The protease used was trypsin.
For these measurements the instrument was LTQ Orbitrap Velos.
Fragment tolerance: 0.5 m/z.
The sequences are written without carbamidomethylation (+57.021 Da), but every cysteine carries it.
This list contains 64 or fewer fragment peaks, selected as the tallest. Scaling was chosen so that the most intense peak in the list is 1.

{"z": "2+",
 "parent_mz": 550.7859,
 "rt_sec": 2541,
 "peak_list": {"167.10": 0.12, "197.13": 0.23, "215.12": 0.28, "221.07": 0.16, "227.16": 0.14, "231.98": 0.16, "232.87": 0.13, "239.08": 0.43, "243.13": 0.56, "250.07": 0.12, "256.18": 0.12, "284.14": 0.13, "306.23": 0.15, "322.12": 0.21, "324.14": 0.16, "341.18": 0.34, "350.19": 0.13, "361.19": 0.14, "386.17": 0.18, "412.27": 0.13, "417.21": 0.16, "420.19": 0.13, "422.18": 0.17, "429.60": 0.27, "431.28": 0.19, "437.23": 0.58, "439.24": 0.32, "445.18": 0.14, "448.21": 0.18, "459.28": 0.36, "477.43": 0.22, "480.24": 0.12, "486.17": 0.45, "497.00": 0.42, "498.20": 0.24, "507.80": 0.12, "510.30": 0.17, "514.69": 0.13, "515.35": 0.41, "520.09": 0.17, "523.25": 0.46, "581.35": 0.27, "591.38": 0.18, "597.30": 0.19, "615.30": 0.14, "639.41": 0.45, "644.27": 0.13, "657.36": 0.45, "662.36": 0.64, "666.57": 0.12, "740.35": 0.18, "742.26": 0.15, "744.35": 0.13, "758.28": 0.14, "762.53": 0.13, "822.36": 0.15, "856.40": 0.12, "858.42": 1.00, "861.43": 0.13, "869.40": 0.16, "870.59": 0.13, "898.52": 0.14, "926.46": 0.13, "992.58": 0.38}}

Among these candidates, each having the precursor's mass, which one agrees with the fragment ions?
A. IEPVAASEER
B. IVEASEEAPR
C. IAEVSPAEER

Answer: A
Matches among the b and y ions: 10 for A, 3 for B and 2 for C.

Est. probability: 99%
Peak labels: [(520.09, "y4"), (591.38, "y5"), (662.36, "y6"), (858.42, "y8"), (243.13, "b2"), (439.24, "b4"), (510.30, "b5"), (581.35, "b6"), (926.46, "b9"), (644.27, "y6-H2O"), (744.35, "y7-NH3"), (322.12, "b3-H2O"), (215.12, "a2")]